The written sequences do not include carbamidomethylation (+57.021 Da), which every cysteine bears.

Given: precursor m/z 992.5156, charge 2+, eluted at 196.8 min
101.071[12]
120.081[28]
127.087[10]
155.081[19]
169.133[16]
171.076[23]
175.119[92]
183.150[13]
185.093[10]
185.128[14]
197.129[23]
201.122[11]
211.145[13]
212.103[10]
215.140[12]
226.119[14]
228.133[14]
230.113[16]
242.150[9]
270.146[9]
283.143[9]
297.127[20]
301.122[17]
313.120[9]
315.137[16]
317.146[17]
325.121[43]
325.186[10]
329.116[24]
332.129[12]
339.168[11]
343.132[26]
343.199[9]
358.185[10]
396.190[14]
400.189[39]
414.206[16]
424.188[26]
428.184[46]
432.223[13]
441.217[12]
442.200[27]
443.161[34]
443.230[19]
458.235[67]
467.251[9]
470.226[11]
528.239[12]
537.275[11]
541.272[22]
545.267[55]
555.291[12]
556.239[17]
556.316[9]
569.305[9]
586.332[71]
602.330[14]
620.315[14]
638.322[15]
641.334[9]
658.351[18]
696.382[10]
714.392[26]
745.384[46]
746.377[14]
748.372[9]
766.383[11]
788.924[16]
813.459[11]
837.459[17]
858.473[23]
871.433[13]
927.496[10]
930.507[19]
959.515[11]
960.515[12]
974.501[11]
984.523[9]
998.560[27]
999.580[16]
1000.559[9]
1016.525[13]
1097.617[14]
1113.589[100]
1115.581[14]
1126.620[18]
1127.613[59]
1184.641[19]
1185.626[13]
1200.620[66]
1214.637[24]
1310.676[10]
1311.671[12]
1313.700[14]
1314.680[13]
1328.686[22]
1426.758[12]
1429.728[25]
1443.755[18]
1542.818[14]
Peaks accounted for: y1 175.12, y4 458.24, y5 545.27, y6 658.35, y7 745.38, y8 858.47, y9 959.52, y11 1113.59, y12 1200.62, y13 1328.69, y14 1429.73, y15 1542.82, y5-NH3 528.24, y13-H2O 1310.68, internal TQS 317.15, internal LTQ-H2O 325.19, internal LTQ 343.20, imm(Q) 101.07, y9 M+1 960.52, y13-H2O M+1 1311.67
Rank 1: (carb)-GEIVLTQSPGTLSLSPGER
Est. probability: 90%
Chemical formula: C84H142N24O31
Monoisotopic mass: 1983.0273 Da
Precursor error: -5.4 ppm
Precursor neutral mass: 1983.017 Da

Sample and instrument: Organism(s): Homo sapiens. Sample details: material: breast tumour tissue (FFPE) spiked with super-SILAC mix. Frag. method: HCD.